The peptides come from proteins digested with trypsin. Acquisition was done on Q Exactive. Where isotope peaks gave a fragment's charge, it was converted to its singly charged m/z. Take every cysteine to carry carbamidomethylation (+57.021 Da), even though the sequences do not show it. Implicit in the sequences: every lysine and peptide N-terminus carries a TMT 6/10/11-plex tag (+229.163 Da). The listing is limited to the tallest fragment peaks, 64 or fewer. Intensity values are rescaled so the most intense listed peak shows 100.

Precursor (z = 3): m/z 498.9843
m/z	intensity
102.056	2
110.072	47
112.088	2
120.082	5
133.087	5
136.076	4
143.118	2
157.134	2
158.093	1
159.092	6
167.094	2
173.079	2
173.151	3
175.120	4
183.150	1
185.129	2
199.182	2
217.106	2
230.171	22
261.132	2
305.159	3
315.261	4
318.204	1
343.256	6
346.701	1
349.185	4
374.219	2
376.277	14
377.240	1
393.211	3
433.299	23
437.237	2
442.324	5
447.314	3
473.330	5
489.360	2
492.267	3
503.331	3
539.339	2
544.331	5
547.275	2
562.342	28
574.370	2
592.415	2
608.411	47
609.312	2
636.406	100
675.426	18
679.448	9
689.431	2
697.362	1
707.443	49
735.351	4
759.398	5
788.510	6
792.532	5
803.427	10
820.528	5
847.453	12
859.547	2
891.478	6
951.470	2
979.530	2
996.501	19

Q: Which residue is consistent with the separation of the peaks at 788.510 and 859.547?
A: Measured gap 71.037 versus residue mass 71.037: a match to alanine (A).

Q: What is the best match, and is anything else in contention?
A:
1. LVGHALIEGK | 0.99

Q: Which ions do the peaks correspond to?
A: 636.406: b4, 707.443: b5, 608.411: a4, 110.072: immonium H, 562.342: y3, 433.299: y2, 230.171: cleaved tag, 675.426: y4, 376.277: y1, 679.448: a5, 788.510: y5, 343.256: b1, 820.528: b6, 442.324: b2, 792.532: a6, 544.331: y3-H2O, 315.261: a1, 157.134: int. AL-CO, 859.547: y6, 689.431: b5-H2O, 185.129: int. AL, 102.056: immonium E

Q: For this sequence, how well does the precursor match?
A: theoretical_mz=498.9851; error=-1.7 ppm.

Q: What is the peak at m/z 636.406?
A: m/z: 636.406 | Ion: b4 | Description: the first 4 residues (LVGH), charge 1+